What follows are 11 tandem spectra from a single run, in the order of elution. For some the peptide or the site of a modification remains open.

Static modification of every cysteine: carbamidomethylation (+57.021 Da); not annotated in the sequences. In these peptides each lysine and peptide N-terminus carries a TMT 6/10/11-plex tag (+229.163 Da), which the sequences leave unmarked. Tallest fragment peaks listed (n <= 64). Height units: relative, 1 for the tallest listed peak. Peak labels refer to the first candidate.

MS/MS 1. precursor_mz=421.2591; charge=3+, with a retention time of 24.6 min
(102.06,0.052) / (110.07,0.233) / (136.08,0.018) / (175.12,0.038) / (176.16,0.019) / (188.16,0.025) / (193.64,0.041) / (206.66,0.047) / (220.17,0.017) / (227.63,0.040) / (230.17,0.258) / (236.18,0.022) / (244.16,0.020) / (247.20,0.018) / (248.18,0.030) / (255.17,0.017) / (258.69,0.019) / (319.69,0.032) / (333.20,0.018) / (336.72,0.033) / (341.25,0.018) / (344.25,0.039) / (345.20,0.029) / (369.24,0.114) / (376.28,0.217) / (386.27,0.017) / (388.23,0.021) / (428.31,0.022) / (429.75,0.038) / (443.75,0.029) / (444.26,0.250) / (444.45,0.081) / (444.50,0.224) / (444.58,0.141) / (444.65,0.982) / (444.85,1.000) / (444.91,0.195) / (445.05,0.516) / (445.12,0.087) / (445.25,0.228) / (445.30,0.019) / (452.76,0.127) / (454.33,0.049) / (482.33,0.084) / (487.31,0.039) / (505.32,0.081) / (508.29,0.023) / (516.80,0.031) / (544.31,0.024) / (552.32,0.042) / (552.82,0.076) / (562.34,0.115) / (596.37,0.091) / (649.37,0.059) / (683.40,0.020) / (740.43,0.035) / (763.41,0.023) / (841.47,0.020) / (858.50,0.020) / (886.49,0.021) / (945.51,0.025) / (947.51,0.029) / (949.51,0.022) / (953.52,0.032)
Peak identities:
mz,ion
376.28,y1
505.32,y2
562.34,y3
649.37,y4
763.41,y5
386.27,b1
193.64,b1^2
886.49,b6
443.75,b6^2
487.31,y2-18
244.16,y2-18^2
482.33,b2-17
596.37,b3-17
683.40,b4-17
740.43,b5-17
858.50,a6
102.06,Imm-E
230.17,cleaved tag
Plausible peptides:
1. RLNSGEK, 90%
Molecular formula: C48[13C]8H98N14[15N]2O16
Intensity explained: 19%
Measured neutral mass: 1260.755 Da

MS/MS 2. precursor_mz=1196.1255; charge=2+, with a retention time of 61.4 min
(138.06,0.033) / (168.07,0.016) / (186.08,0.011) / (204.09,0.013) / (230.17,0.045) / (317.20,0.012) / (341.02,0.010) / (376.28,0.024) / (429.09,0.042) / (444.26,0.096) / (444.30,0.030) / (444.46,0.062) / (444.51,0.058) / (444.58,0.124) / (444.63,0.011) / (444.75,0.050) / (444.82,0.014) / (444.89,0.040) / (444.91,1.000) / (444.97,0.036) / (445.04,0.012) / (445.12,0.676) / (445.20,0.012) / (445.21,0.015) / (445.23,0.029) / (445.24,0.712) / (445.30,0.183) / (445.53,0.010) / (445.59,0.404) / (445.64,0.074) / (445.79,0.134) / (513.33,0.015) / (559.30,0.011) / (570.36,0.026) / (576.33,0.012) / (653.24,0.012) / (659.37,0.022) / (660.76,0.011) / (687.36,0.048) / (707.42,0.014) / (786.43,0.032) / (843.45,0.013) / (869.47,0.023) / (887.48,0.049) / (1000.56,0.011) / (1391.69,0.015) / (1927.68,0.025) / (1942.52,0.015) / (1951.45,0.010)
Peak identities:
mz,ion
376.28,y1
513.33,y2
570.36,y3
707.42,y4
1391.69,y10
317.20,b1
559.30,b3
687.36,b4
786.43,b5
887.48,b6
1000.56,b7
869.47,b6-18
659.37,a4
230.17,cleaved tag
Plausible peptides:
1. SQNQVTIPSQDQEHGHK, 90%
Molecular formula: C95[13C]8H165N29[15N]2O34
Intensity explained: 8%
Measured neutral mass: 2390.236 Da

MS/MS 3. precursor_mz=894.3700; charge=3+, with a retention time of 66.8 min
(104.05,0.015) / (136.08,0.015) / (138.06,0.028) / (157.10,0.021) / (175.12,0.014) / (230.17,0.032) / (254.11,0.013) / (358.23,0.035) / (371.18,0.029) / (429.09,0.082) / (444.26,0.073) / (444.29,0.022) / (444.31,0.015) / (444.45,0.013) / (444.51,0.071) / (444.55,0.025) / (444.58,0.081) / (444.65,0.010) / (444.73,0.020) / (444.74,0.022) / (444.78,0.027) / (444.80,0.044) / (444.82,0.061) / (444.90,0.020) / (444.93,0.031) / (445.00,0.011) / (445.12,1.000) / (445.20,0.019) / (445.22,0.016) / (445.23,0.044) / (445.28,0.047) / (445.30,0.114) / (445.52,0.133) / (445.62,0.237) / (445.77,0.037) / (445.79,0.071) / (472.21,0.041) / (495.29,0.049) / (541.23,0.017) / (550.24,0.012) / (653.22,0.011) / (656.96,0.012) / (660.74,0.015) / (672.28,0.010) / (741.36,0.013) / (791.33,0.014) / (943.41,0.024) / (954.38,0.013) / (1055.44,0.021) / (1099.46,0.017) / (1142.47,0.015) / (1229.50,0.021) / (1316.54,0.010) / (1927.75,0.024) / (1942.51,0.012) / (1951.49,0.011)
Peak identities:
mz,ion
175.12,y1
358.23,b1
495.29,b2
741.36,b4
371.18,b4^2
943.41,b6
472.21,b6^2
791.33,y6-64
1055.44,y8-64
1142.47,y9-64
1229.50,y10-64
1316.54,y11-64
1099.46,b8-18
550.24,b8-18^2
104.05,Imm-M
136.08,Imm-Y
230.17,cleaved tag
Plausible peptides:
1. QHMDSDSSPSSSSTYCNQM(ox)MR, 45%
2. QHMDSDSSPSSSSTYCNQMM(ox)R, 45%
Positional isomers that this scan does not fully resolve.
Measured neutral mass: 2680.088 Da

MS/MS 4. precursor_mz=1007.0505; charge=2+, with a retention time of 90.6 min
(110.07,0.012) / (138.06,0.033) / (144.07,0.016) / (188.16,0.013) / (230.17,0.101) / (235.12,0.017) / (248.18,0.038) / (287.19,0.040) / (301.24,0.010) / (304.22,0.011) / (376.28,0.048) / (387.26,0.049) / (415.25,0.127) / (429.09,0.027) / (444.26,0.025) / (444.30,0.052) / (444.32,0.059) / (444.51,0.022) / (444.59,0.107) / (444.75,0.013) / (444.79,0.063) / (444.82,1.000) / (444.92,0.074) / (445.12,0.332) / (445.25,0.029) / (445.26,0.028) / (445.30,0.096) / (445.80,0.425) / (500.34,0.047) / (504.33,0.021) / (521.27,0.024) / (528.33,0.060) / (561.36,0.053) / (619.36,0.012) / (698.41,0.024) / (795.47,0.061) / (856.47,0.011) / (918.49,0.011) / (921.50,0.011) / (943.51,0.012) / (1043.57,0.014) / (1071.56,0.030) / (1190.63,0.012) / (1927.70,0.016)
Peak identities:
mz,ion
376.28,y1
504.33,y2
561.36,y3
698.41,y4
795.47,y5
287.19,b1
415.25,b2
528.33,b3
856.47,b7
943.51,b8
1071.56,b9
387.26,a2
500.34,a3
1043.57,a9
110.07,Imm-H
230.17,cleaved tag
Plausible peptides:
1. GQLPSGSSQFPHGQK, 99%
Molecular formula: C83[13C]8H143N23[15N]2O26
Intensity explained: 22%
Measured neutral mass: 2012.086 Da

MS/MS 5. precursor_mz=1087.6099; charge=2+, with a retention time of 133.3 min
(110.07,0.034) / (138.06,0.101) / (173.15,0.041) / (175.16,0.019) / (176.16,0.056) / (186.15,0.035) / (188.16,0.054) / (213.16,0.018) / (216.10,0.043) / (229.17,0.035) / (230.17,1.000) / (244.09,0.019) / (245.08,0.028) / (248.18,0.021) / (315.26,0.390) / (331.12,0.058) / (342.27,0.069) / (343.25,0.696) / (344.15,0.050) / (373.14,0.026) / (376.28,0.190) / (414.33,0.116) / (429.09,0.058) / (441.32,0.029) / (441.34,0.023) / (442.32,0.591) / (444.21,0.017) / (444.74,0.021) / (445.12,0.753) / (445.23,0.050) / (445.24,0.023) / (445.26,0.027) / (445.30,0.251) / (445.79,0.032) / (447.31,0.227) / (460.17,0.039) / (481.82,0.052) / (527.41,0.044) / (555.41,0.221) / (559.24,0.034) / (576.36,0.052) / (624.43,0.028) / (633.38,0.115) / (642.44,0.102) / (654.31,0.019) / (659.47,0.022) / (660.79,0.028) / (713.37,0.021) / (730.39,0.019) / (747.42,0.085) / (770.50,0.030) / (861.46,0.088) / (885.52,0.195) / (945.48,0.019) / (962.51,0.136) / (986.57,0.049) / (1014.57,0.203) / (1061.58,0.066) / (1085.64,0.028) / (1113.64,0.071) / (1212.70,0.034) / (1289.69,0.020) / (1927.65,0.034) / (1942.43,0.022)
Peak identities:
mz,ion
376.28,y1
447.31,y2
576.36,y3
633.38,y4
747.42,y5
861.46,y6
962.51,y7
1061.58,y8
1289.69,y10
343.25,b1
442.32,b2
555.41,b3
642.44,b4
770.50,b5
885.52,b6
1014.57,b7
1113.64,b8
1212.70,b9
730.39,y5-17
945.48,y7-17
624.43,b4-18
315.26,a1
414.33,a2
527.41,a3
986.57,a7
1085.64,a8
213.16,internal VI
216.10,internal SQ
244.09,internal QD
245.08,internal DE
331.12,internal SQD
344.15,internal DEV
373.14,internal QDE
444.21,internal ISQD
460.17,internal SQDE
230.17,cleaved tag
Plausible peptides:
1. IVISQDEVVTNNGEAK, 99%
Molecular formula: C88[13C]8H162N22[15N]2O32
Intensity explained: 72%
Measured neutral mass: 2173.205 Da

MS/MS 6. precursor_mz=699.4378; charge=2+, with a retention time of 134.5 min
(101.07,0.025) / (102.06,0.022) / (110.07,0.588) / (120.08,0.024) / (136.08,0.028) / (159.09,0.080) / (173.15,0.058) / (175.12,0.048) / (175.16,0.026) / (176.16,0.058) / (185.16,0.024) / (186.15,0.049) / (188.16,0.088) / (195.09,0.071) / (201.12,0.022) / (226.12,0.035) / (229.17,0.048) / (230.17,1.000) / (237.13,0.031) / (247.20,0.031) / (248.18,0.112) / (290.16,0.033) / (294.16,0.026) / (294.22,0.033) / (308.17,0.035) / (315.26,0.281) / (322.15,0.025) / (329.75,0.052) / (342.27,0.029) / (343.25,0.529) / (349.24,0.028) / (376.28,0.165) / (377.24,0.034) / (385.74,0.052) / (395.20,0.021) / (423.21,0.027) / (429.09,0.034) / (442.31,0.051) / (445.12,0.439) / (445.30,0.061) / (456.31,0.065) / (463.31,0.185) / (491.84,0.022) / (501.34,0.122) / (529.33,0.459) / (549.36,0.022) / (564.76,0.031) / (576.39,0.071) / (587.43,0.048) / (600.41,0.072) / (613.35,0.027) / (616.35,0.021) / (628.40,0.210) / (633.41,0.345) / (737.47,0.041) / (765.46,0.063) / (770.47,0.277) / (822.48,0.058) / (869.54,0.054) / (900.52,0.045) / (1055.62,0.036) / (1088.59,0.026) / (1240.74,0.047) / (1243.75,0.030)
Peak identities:
mz,ion
376.28,y1
463.31,y2
576.39,y3
633.41,y4
770.47,y5
385.74,y5^2
869.54,y6
1055.62,y7
343.25,b1
529.33,b2
628.40,b3
765.46,b4
822.48,b5
445.30,y2-18
315.26,a1
501.34,a2
600.41,a3
737.47,a4
195.09,internal HG
201.12,internal LS
237.13,internal VH
294.16,internal VHG
308.17,internal HGL
395.20,internal HGLS
423.21,internal WVH
110.07,Imm-H
159.09,Imm-W
230.17,cleaved tag
Plausible peptides:
1. LWVHGLSK, 99%
Molecular formula: C61[13C]8H110N14[15N]2O14
Intensity explained: 73%
Measured neutral mass: 1396.861 Da

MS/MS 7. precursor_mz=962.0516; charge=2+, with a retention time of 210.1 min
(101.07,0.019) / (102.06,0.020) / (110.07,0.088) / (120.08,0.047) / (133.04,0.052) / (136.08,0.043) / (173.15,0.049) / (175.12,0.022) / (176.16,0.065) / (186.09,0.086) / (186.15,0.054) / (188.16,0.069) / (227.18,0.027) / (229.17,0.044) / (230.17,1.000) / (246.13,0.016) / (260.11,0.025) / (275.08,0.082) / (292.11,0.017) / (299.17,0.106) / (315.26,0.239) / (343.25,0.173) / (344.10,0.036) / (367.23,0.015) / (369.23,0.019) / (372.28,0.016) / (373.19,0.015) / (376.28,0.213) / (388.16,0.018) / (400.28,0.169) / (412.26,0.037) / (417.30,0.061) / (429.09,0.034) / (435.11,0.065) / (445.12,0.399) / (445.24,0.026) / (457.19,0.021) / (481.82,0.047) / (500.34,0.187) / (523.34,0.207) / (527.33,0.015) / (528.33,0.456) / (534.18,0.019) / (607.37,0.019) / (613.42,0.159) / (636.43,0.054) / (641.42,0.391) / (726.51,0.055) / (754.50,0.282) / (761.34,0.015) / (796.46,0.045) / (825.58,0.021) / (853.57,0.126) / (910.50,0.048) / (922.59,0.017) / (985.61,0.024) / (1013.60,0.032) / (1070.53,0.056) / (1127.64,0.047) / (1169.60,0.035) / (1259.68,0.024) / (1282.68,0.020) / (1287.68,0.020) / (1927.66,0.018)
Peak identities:
mz,ion
376.28,y1
523.34,y2
636.43,y3
796.46,y4
910.50,y5
1070.53,y6
1169.60,y7
1282.68,y8
343.25,b1
400.28,b2
528.33,b3
641.42,b4
754.50,b5
853.57,b6
1013.60,b7
1127.64,b8
1287.68,b9
315.26,a1
372.28,a2
500.34,a3
613.42,a4
726.51,a5
825.58,a6
985.61,a7
1259.68,a9
186.09,internal GQ
227.18,internal LL
260.11,internal VC
275.08,internal CN
299.17,internal GQL
373.19,internal LVC
388.16,internal NCI
412.26,internal GQLL
435.11,internal CNC
534.18,internal VCNC
101.07,Imm-Q
120.08,Imm-F
133.04,Imm-C(cam)
230.17,cleaved tag
Plausible peptides:
1. IGQLLVCNCIFK, 99%
Molecular formula: C81[13C]8H149N19[15N]2O21S2
Intensity explained: 79%
Measured neutral mass: 1922.089 Da

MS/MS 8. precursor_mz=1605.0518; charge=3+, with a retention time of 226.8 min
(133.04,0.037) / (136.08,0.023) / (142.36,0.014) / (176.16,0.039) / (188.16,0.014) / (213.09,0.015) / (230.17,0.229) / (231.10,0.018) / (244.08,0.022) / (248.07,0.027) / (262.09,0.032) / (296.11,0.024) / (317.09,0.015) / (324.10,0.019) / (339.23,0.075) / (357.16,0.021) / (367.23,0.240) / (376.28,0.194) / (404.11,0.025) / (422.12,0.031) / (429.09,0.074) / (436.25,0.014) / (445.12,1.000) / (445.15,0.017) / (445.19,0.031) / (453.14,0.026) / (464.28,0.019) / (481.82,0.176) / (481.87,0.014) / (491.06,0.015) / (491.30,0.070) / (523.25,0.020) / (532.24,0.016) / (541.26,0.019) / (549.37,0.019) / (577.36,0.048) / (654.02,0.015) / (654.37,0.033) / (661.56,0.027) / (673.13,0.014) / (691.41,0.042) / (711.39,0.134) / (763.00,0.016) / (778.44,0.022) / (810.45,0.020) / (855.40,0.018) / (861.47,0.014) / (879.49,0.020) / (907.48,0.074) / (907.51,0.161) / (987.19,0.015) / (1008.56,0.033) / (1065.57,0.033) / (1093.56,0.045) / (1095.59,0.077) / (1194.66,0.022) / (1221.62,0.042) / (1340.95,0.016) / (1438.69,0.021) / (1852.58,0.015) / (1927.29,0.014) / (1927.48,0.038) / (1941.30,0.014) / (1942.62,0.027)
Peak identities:
mz,ion
376.28,y1
491.30,y2
654.37,y3
711.39,y4
810.45,y5
907.51,y6
1008.56,y7
1095.59,y8
1194.66,y9
367.23,b1
464.28,b2
577.36,b3
691.41,b4
778.44,b5
907.48,b6
1093.56,b7
1221.62,b8
339.23,a1
549.37,a3
879.49,a6
1065.57,a7
404.11,internal CTC-18
422.12,internal CTC
453.14,internal CYE
532.24,internal PVGYD
541.26,internal PINSE
133.04,Imm-C(cam)
136.08,Imm-Y
230.17,cleaved tag
Plausible peptides:
1. HPINSEWQTDNCETCTCYETEISCCTLVSTPVGYDK, 90%
Molecular formula: C196[13C]8H312N50[15N]2O72S5
Intensity explained: 49%
Measured neutral mass: 4812.134 Da

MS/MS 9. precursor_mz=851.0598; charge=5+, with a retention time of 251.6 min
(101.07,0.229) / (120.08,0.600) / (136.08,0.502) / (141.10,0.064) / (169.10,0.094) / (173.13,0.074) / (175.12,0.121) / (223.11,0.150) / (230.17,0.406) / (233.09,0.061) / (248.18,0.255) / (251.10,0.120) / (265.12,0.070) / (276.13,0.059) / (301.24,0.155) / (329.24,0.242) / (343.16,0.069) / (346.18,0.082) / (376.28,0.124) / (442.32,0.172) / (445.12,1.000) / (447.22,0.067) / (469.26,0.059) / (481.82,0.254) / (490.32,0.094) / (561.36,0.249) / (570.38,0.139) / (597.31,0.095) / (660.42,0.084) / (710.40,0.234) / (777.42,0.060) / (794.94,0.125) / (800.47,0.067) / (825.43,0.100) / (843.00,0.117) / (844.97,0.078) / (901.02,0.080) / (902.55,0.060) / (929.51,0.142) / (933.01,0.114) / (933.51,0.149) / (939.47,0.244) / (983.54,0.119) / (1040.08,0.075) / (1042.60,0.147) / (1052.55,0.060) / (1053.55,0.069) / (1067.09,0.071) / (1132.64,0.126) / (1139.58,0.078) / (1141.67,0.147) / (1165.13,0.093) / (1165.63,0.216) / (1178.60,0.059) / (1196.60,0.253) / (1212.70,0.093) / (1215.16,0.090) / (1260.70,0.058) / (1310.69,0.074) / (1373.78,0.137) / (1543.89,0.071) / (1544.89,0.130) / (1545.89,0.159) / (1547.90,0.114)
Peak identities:
mz,ion
175.12,y1
469.26,y3
597.31,y4
710.40,y5
825.43,y6
939.47,y7
1052.55,y8
1139.58,y9
1196.60,y10
1165.13,b16^2
1310.69,b31^3
1178.60,y10-18
343.16,internal LND
101.07,Imm-Q
120.08,Imm-F
136.08,Imm-Y
230.17,cleaved tag
1053.55,y8 13C
1165.63,b16^2 13C
Plausible peptides:
1. YSLTYIYTGLSKHVEDVPAFQALGSLNDLQFFR, 90%
Molecular formula: C193[13C]8H302N44[15N]2O55
Intensity explained: 37%
Measured neutral mass: 4250.263 Da

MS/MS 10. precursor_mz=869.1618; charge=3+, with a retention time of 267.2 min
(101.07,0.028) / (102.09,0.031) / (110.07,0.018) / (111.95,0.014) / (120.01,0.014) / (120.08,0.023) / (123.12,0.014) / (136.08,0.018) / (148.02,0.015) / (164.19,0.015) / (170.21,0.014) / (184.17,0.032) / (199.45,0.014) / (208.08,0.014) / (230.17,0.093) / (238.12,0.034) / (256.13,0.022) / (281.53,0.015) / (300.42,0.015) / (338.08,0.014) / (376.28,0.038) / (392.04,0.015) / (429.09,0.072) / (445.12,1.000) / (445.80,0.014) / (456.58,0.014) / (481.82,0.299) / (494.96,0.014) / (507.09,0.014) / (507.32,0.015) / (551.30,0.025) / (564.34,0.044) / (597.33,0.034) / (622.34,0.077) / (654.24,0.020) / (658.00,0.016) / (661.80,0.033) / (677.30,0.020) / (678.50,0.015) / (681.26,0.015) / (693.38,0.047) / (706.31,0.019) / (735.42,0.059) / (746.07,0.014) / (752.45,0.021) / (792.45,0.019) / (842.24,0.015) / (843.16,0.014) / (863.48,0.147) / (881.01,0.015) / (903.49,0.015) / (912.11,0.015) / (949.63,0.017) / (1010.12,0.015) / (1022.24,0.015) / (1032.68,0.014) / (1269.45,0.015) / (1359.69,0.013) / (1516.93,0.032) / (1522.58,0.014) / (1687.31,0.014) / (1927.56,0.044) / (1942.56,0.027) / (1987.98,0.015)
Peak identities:
mz,ion
376.28,y1
507.32,y2
564.34,y3
693.38,y4
792.45,y5
551.30,b3
622.34,b4
735.42,b5
863.48,b6
903.49,y6-17
101.07,Imm-Q
120.08,Imm-F
230.17,cleaved tag
Plausible peptides:
1. FSSALQPGTLLDLLQVEGMK, 90%
Molecular formula: C112[13C]8H199N25[15N]2O34S
Intensity explained: 22%
Measured neutral mass: 2604.464 Da

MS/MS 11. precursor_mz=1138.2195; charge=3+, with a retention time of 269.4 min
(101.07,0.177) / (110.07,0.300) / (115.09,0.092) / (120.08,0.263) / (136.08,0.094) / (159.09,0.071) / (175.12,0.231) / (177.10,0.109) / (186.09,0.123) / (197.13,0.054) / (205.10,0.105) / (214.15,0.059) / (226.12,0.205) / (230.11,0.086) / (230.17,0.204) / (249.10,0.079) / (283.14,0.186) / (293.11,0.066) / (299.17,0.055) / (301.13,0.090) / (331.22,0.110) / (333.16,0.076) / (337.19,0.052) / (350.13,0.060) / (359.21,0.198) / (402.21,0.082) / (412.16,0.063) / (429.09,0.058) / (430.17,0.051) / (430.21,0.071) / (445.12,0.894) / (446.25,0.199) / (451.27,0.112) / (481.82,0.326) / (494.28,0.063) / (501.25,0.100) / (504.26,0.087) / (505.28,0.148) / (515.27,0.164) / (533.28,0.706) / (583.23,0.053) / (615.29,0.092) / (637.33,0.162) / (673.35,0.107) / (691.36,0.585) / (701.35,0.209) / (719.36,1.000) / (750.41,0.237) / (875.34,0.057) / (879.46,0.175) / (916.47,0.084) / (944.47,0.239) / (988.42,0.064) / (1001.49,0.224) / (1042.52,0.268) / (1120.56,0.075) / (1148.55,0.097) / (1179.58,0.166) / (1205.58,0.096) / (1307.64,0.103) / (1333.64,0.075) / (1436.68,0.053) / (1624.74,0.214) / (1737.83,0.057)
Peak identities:
mz,ion
175.12,y1
451.27,y3
637.33,y5
750.41,y6
879.46,y7
1042.52,y8
1179.58,y9
1307.64,y10
1436.68,y11
1624.74,y13
1737.83,y14
359.21,b1
446.25,b2
533.28,b3
719.36,b4
944.47,b6
1001.49,b7
1148.55,b8
1205.58,b9
1333.64,b10
515.27,b3-18
701.35,b4-18
331.22,a1
505.28,a3
691.36,a4
916.47,a6
1120.56,a8
177.10,internal GF-28
186.09,internal QG
205.10,internal GF
226.12,internal PQ
230.11,internal TQ
283.14,internal PQG
293.11,internal YE
299.17,internal GQL
301.13,internal HY
333.16,internal QGF
350.13,internal GEY
412.16,internal HYE-18
430.17,internal HYE
430.21,internal PQGF
615.29,internal PQGFGQ
101.07,Imm-Q
110.07,Imm-H
120.08,Imm-F
136.08,Imm-Y
159.09,Imm-W
230.17,cleaved tag
Plausible peptides:
1. ESSWPQGFGQLTQLGMEQHYELGEYIR, 99%
Molecular formula: C150[13C]4H227N38[15N]O47S
Intensity explained: 79%
Measured neutral mass: 3411.637 Da

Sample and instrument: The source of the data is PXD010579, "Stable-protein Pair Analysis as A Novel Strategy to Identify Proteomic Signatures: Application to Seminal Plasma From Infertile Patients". Source species: Homo sapiens. Protein digestion was performed with trypsin. Acquired on LTQ Orbitrap Velos with HCD.